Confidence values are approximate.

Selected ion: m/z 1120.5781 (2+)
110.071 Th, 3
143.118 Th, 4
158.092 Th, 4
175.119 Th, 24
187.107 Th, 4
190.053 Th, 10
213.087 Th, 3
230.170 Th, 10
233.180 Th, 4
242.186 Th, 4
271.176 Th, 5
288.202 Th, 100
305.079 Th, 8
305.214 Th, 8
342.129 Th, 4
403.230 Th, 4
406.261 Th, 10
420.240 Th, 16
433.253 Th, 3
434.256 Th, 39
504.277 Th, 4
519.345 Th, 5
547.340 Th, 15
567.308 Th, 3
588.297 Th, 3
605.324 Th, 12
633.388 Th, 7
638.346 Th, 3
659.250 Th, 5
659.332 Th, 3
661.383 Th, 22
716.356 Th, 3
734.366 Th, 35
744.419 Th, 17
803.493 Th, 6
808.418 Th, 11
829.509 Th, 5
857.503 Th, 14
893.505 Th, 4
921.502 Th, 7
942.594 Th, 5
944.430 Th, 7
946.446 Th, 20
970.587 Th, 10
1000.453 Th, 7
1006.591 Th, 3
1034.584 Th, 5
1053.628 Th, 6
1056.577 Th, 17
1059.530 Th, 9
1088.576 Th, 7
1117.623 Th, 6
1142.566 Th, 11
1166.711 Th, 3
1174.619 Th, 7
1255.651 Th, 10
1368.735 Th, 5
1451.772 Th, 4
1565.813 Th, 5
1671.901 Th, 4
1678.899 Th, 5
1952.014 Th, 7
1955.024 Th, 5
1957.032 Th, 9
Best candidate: [+304.2071]-ELNM[+15.9949]IIM[+15.9949]LPDETTDLR (prob. 0.99)
Modifications: a TMTpro tag on the N-terminus, oxidation on M4 and oxidation on M7; Molecular formula: C89[13C]7H163N21[15N]2O33S2; Monoisotopic mass: 2239.1401 Da; Share of listed intensity explained: 72%; Cleavages seen: 14 of 15; Protein match: Serpin B6 (SERPINB6, P35237); Protein positions: 227-242; Organism: Homo sapiens
Assigned peaks:
158.092	y1-NH3
175.119	y1
213.087	internal-PD
271.176	y2-NH3
288.202	y2
305.214	tag ion
342.129	internal-PDE
403.230	y3
406.261	a1
434.256	b1
504.277	y4
519.345	a2
547.340	b2
588.297	y5-NH3
605.324	y5
633.388	a3
659.250	internal-PDETTD
661.383	b3
716.356	y6-H2O
734.366	y6
744.419	b4-CH4SO
808.418	b4
857.503	b5-CH4SO
893.505	a5
921.502	b5
946.446	y8
970.587	b6-CH4SO
1006.591	a6
1034.584	b6
1059.530	y9
1088.576	precursor-CH4SO(2+)
1117.623	b7-CH4SO
1142.566	y10-CH4SO
1255.651	y11-CH4SO
1368.735	y12-CH4SO

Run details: Species of origin: Homo sapiens. Digestion was done with trypsin. How were the spectra acquired? On Q Exactive, using HCD.